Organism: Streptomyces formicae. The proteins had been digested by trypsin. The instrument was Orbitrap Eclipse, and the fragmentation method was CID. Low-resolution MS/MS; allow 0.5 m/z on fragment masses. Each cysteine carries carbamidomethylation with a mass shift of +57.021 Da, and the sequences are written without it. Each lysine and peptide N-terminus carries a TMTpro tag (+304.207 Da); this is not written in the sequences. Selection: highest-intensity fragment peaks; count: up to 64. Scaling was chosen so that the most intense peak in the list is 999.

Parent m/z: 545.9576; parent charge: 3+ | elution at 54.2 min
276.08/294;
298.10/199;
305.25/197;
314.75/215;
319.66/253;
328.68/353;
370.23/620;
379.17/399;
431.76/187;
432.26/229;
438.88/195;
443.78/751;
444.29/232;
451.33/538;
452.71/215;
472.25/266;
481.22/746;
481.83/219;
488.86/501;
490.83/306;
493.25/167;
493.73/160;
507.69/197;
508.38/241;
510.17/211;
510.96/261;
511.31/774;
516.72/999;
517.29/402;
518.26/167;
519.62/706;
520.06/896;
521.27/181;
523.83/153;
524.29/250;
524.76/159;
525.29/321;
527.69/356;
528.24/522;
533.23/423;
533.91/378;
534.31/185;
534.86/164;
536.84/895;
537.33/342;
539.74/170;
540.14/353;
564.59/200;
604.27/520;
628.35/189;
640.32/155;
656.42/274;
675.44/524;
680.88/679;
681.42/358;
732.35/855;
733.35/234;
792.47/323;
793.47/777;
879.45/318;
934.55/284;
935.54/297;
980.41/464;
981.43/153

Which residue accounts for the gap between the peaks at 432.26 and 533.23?
Peak-to-peak difference 100.97; matches threonine (T), residue mass 101.05.

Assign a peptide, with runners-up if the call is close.
HTITFGAATRPC - 0.99

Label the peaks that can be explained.
276.08 y2 +PC, 432.26 y3 +R, 533.23 y4 +T, 604.27 y5 +A, 675.44 y6 +A, 732.35 y7 +G, 879.45 y8 +F, 980.41 y9 +T, 490.83 y9(2+), 656.42 b3 +HTI, 328.68 b3(2+), 379.17 b4(2+) +T, 452.71 b5(2+) +F, 481.22 b6(2+) +G, 516.72 b7(2+) +A, 680.88 b10(2+) +ATR, 525.29 b2-H2O, 472.25 b6-H2O(2+), 628.35 a3, 540.14 precursor-H2O(3+), 733.35 y7 iso1, 981.43 y9 iso1

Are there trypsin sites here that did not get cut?
It has none.

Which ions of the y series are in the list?
y2, y3, y4, y5, y6, y7, y8 and y9.